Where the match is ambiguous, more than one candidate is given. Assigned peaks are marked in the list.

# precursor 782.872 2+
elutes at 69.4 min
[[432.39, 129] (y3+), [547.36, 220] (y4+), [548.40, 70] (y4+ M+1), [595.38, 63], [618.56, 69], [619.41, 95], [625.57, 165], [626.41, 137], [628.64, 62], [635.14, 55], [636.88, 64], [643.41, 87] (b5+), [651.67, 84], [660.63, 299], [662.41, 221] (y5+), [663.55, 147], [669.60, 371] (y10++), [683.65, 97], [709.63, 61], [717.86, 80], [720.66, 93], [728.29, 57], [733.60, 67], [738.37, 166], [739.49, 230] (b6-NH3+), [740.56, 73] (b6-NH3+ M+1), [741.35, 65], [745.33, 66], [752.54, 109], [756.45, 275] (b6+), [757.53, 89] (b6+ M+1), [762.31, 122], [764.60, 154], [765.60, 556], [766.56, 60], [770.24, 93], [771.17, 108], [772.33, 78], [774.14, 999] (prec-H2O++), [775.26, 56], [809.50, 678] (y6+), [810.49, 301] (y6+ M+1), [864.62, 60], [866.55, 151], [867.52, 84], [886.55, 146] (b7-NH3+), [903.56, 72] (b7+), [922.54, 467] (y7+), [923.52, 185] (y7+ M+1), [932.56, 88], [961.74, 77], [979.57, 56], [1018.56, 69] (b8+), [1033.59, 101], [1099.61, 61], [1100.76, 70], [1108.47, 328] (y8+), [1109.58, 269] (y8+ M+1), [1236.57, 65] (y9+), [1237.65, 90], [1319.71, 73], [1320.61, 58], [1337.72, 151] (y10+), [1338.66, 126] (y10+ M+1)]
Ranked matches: {"LNTQE(+57.02)IFDDWAR": "probable, 90%"}
Mods: carbamidomethylation on E5
Formula: C69H101N19O23
Calculated mass: 1563.7318 Da
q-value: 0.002
Source protein: Cytoplasmic dynein 1 heavy chain 1 (Dync1h1, Q9JHU4)

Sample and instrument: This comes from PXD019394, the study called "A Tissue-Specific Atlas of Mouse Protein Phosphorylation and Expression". The analysed material came from Mus musculus. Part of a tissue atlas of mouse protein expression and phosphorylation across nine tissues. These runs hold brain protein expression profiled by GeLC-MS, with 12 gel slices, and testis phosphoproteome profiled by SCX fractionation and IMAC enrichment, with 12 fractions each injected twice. Sample conditions: run type: fraction series; material: brain; extract: whole proteome, in-gel tryptic digest; fraction: 1. Digested with trypsin. Run on LTQ Orbitrap, fragmented with CID. Fragment m/z values are accurate only to about 0.5.